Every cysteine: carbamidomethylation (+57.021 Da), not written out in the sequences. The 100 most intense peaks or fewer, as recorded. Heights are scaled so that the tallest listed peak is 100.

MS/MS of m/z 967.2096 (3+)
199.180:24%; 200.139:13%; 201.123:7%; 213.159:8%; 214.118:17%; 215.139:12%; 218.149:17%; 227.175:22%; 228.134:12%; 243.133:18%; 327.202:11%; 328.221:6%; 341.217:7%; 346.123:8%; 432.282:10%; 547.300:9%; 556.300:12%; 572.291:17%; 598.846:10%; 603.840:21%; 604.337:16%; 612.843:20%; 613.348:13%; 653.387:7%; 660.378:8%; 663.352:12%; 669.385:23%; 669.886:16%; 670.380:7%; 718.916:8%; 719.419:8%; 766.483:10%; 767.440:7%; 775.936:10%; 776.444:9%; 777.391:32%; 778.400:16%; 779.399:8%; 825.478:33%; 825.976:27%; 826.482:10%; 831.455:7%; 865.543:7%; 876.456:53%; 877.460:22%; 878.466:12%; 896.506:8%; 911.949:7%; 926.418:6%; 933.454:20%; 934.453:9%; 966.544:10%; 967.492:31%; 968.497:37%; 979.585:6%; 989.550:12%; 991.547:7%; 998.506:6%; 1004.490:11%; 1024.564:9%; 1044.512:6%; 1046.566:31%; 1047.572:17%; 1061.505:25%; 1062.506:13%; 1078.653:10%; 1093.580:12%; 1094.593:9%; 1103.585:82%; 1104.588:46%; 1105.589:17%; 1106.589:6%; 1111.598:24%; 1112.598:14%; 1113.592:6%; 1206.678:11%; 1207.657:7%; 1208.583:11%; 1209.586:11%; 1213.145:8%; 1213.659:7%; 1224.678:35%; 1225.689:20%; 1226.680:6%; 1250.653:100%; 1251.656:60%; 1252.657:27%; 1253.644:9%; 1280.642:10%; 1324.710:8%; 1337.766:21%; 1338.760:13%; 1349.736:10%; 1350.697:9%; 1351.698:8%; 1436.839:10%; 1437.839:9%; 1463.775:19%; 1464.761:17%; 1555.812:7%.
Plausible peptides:
#1 ILTEDPKVQSILVNVFGGIVNCATIAK (prob. 90%)
PTMs: only the fixed ones | Cleavages seen: 19 of 26 | Protein match: Succinate--CoA ligase [GDP-forming] subunit beta, mitochondrial (100123453, A0A7M7QLG8) | Residues: 342-368 | Organism: Nasonia vitripennis | Precursor neutral mass: 2898.607 Da | Residues whose order the peaks leave open: E4-D5, P6-V8, C22-A23, T24-I25, A26-K27
Peak identities: 199.18 (a2) | 200.14 (y2-H2O) | 201.12 (y2-NH3) | 213.16 (int LV) | 214.12 (int VN) | 215.14 (int LT) | 218.15 (y2) | 227.18 (b2) | 228.13 (int VQ) | 327.20 (int LVN) | 328.22 (b3) | 346.12 (int TED) | 432.28 (y4) | 547.30 (b10-H2O++) | 556.30 (b10++) | 572.29 (b5) | 603.84 (b11-H2O++) | 604.34 (b11-H2O++ isotope) | 612.84 (b11++) | 613.35 (b11++ isotope) | 660.38 (b12-H2O++) | 663.35 (y6) | 669.39 (b12++) | 669.89 (b12++ isotope) | 718.92 (b13++) | 719.42 (b13++ isotope) | 767.44 (b14-NH3++) | 775.94 (b14++) | 776.44 (b14++ isotope) | 777.39 (y7) | 778.40 (y7 isotope) | 779.40 (y7 2nd isotope) | 825.48 (b15++) | 825.98 (b15++ isotope) | 826.48 (b15++ 2nd isotope) | 876.46 (y8) | 877.46 (y8 isotope) | 878.47 (y8 2nd isotope) | 896.51 (b8) | 989.55 (y9) | 1024.56 (b9) | 1046.57 (y10) | 1047.57 (y10 isotope) | 1093.58 (b10-H2O) | 1103.59 (y11) | 1104.59 (y11 isotope) | 1105.59 (y11 2nd isotope) | 1106.59 (y11 3rd isotope) | 1111.60 (b10) | 1112.60 (b10 isotope) | 1113.59 (b10 2nd isotope) | 1206.68 (b11-H2O) | 1207.66 (b11-NH3) | 1213.15 (y23-H2O++) | 1224.68 (b11) | 1225.69 (b11 isotope) | 1250.65 (y12) | 1251.66 (y12 isotope) | 1252.66 (y12 2nd isotope) | 1337.77 (b12) | 1338.76 (b12 isotope) | 1349.74 (y13) | 1436.84 (b13) | 1437.84 (b13 isotope) | 1463.78 (y14)

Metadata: Organism: Nasonia vitripennis. Proteins were cut into peptides with trypsin. The spectra were recorded on Q Exactive HF.